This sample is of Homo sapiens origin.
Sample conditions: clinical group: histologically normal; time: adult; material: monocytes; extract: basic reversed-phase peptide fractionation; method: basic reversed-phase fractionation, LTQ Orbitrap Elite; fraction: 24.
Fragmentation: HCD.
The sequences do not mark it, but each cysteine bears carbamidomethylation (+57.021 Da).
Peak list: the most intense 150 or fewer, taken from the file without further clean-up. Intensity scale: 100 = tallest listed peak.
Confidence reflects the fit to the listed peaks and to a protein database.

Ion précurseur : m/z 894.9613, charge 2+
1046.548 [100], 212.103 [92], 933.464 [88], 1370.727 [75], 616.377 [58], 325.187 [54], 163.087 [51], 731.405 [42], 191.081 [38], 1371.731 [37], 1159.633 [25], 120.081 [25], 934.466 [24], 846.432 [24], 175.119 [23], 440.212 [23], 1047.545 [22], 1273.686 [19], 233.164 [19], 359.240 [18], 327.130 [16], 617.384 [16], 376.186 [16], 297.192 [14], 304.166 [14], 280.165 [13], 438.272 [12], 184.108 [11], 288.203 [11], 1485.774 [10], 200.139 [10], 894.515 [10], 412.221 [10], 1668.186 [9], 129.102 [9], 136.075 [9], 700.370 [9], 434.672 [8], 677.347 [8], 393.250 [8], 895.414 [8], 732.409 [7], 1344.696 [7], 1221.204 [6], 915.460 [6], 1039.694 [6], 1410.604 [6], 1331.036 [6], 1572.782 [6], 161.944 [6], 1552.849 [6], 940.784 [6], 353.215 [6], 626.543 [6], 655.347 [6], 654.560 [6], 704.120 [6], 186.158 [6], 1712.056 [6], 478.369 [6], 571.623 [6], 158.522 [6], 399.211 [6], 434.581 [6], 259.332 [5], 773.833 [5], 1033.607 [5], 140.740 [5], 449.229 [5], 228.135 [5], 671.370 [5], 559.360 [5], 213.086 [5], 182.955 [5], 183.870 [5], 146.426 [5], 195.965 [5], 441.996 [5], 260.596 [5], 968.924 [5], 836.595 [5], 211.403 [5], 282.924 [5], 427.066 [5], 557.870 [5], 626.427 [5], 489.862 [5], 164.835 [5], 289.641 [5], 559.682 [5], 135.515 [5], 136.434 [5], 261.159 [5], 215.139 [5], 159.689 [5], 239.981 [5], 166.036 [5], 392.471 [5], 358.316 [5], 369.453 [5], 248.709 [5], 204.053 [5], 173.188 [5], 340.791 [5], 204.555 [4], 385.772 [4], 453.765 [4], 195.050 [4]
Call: (carb)-FLDPNILSDDGTVALR (99%)
Modified residues: carbamylation on the N-terminus
Formula: C78H125N21O27
Precursor error: +1.5 ppm
Intensity explained: 66%
Bonds covered: 14 of 15
Protein's organism: Homo sapiens
Precursor neutral mass: 1787.908 Da
Residues whose order the peaks leave open: T12-V13
Fragment annotation:
120.081: F immonium
163.087: a1
175.119: y1
184.108: internal PN-CO
191.081: b1
200.139: internal NI-CO
212.103: internal PN
213.086: internal DP
228.135: internal NI
288.203: y2
304.166: b2
325.187: internal PNI
327.130: internal DPN
359.240: y3
438.272: internal PNIL
440.212: internal LDPN
559.360: y5
616.377: y6
617.384: y6+i
731.405: y7
732.409: y7+i
846.432: y8
915.460: y9-H2O
933.464: y9
934.466: y9+i
1046.548: y10
1047.545: y10+i
1159.633: y11
1273.686: y12
1370.727: y13
1371.731: y13+i